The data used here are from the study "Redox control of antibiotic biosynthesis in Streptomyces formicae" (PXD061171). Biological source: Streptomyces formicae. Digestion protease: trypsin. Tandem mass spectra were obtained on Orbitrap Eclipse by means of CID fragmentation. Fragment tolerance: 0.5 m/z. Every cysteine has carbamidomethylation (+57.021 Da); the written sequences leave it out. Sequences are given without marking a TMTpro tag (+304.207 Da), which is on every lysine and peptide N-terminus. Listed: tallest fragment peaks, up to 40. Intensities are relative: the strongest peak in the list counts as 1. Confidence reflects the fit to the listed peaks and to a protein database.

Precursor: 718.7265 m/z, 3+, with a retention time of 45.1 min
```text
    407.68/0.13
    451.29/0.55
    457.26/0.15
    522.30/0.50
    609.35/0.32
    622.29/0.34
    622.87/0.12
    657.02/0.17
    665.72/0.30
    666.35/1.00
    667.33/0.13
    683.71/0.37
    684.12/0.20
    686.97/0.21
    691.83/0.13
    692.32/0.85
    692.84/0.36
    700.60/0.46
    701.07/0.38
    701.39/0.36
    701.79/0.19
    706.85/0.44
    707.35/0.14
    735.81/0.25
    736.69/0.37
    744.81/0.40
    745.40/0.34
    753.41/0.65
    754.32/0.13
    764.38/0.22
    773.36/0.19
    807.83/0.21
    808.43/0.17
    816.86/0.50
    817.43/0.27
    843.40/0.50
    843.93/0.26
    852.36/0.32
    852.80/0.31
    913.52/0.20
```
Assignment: HTSALVTNDSASGSAK
Match probability: 99%
Mods: only the fixed ones
Chemical formula: C78[13C]14H154N22[15N]4O32
Mass error: +0.1 ppm
Share of listed intensity explained: 51%
Cleavages seen: 9 of 15
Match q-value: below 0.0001
From protein: DNA polymerase III epsilon subunit (KY5_2824, A0A291Q889)
Species: Streptomyces formicae
Neutral mass: 2153.158 Da
Order taken from the database: H1-L5, T7-D9
Peak annotations:
* 451.29 = y1+ +K
* 522.30 = y2+ +A
* 609.35 = y3+ +S
* 666.35 = y4+ +G
* 753.41 = y5+ +S
* 407.68 = b5++
* 913.52 = b6+ +V
* 457.26 = b6++
* 622.29 = b9++ +TND
* 665.72 = b10++ +S
* 744.81 = b12++ +AS
* 773.36 = b13++ +G
* 816.86 = b14++ +S
* 852.36 = b15++ +A
* 657.02 = b10-H2O++
* 735.81 = b12-H2O++
* 764.38 = b13-H2O++
* 807.83 = b14-H2O++
* 667.33 = y4+ isotope
* 754.32 = y5+ isotope